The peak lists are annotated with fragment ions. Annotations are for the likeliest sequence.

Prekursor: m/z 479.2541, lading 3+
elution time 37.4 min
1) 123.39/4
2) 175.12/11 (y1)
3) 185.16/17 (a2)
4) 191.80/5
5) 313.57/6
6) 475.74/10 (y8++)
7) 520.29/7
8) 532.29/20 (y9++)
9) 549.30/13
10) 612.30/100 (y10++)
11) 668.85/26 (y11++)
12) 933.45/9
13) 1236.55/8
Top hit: VLC[Carbamidomethyl]LAGFRQSER (90%)
Error: +0.2 ppm
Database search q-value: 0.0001
Source protein: Esterase OVCA2 (OVCA2, Q8WZ82)
Residues: 9-20
Taxon: Homo sapiens
Measured neutral mass: 1434.740 Da

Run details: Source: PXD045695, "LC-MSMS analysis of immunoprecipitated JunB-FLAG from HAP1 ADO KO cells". Sample organism: Homo sapiens. Recorded for this sample: strain: HAP1; material: cells; genotype: ADO knockout, transfected with JUNB-FLAG plasmid; health: chronic myelogenous leukemia derived cell line; treatment: non-targeting control siRNA; dose: 25 nM siRNA; medium: IMDM; extract: JUNB-FLAG immunoprecipitation (Flag-Trap), Arg-C digest. Instrument: Orbitrap Eclipse (fragmentation by HCD).